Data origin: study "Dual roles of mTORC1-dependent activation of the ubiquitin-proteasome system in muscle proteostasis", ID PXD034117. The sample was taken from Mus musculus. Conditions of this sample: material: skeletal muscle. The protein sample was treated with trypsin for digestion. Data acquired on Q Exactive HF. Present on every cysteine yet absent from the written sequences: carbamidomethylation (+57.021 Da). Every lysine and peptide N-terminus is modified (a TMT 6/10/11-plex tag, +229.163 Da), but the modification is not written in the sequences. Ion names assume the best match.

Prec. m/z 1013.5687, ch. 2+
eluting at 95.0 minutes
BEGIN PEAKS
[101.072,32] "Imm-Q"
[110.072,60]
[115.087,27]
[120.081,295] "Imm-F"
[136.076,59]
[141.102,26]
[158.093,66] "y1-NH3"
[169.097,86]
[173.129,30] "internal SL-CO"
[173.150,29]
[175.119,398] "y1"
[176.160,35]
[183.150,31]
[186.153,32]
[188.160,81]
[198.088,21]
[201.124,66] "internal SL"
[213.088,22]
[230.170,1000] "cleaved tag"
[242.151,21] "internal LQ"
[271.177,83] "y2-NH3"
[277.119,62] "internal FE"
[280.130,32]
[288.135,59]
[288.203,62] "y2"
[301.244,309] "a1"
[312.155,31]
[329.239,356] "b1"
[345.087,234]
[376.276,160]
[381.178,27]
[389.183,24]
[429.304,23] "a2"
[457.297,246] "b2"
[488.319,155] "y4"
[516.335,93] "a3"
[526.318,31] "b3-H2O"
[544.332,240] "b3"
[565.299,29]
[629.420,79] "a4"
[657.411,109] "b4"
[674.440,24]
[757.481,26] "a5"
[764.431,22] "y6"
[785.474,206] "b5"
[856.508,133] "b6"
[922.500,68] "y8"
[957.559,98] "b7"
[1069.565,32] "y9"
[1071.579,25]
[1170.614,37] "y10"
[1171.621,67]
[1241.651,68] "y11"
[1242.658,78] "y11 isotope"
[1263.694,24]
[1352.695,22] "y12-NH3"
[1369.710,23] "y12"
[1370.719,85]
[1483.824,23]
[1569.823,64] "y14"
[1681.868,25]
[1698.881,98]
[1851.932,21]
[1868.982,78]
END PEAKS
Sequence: VQSLQATFGTFESLLR 0.99
PTMs: only the fixed ones
Protein: Cytoskeleton-associated protein 4 (Ckap4, Q8BMK4)
Position in protein: 141-156
Neutral mass: 2025.123 Da
Order not fixed by the main ion series: G9-T10, F11-E12, S13-L14